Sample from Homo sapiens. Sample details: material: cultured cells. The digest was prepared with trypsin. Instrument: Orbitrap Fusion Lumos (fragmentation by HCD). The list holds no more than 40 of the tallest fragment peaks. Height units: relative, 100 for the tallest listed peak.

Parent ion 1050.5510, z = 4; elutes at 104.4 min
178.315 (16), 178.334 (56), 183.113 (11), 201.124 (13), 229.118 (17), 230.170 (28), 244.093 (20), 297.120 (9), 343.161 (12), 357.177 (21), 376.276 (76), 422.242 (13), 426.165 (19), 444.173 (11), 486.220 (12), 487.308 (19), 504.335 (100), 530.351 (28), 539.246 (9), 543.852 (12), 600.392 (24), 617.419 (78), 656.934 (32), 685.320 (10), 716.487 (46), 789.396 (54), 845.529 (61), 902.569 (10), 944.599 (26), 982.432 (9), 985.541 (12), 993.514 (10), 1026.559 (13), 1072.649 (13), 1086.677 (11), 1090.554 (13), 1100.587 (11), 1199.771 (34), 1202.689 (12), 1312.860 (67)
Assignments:
376.276: y(1)
504.335: y(2)
617.419: y(3)
716.487: y(4)
845.529: y(5)
944.599: y(6)
1072.649: y(7)
444.173: b(4)
685.320: b(6)
487.308: y(2)-17
600.392: y(3)-17
297.120: b(3)-18
426.165: b(4)-18
539.246: b(5)-18
982.432: b(8)-17
1090.554: b(17)-18(2+)
201.124: internal-EV-28
229.118: internal-EV
244.093: internal-NE
343.161: internal-VGAD
357.177: internal-NEL
486.220: internal-DLEQ
230.170: tag ion
Call: EANELQQWINEK[TMT6plex]EAALTSEEVGADLEQVEVLQK[TMT6plex] 0.90
Chemical formula: C177[13C]8H298N44[15N]2O64
Calculated mass: 4198.1687 Da
Precursor mass error: +1.5 ppm
Bond coverage: 9 of 32
Taxon: Homo sapiens
Measured neutral mass: 4198.175 Da